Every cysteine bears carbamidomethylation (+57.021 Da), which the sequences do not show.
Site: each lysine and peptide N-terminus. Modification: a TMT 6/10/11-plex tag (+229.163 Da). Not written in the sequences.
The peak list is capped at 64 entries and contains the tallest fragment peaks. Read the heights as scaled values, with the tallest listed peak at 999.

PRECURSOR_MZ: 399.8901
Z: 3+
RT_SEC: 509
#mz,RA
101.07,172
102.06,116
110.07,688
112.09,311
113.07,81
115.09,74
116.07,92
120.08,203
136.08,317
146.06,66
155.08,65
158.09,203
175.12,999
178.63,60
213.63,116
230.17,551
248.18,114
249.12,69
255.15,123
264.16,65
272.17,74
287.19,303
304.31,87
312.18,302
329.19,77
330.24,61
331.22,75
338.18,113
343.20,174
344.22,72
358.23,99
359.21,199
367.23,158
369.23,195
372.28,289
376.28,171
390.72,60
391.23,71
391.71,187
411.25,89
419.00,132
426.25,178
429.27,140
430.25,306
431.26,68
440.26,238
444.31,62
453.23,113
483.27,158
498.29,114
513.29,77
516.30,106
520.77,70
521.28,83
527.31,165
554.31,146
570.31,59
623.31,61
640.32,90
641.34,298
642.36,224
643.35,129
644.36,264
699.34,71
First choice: QASQAGPGPR
Match confidence: very high, 99%
Mods: only the fixed ones
Molecular formula: C47[13C]4H85N16[15N]O16
Calculated monoisotopic mass: 1196.6465 Da
Backbone bonds with an ion: 9 of 9
Precursor neutral mass: 1196.648 Da
Residues whose order the peaks leave open: none
Peak identities:
| m/z | ion |
|---|---|
| 175.12 | y1 |
| 272.17 | y2 |
| 329.19 | y3 |
| 426.25 | y4 |
| 213.63 | y4 2+ |
| 483.27 | y5 |
| 554.31 | y6 |
| 358.23 | b1 |
| 429.27 | b2 |
| 516.30 | b3 |
| 644.36 | b4 |
| 158.09 | y1-NH3 |
| 255.15 | y2-NH3 |
| 411.25 | b2-H2O |
| 498.29 | b3-H2O |
| 330.24 | a1 |
| 101.07 | Q immonium |
| 112.09 | R-NH3 immonium |
| 230.17 | tag ion |

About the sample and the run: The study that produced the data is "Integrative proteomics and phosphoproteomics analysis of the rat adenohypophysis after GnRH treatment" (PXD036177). The sample derives from Rattus norvegicus. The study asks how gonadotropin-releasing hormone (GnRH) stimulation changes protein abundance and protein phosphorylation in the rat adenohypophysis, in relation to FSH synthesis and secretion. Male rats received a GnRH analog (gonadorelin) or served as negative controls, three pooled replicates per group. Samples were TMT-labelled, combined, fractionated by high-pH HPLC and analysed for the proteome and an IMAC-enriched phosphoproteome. Conditions of this sample: material: adenohypophysis; multiplexed conditions: negative control and GnRH (gonadorelin) treated. Protease used: trypsin. Fragmentation: HCD; instrument: Q Exactive HF.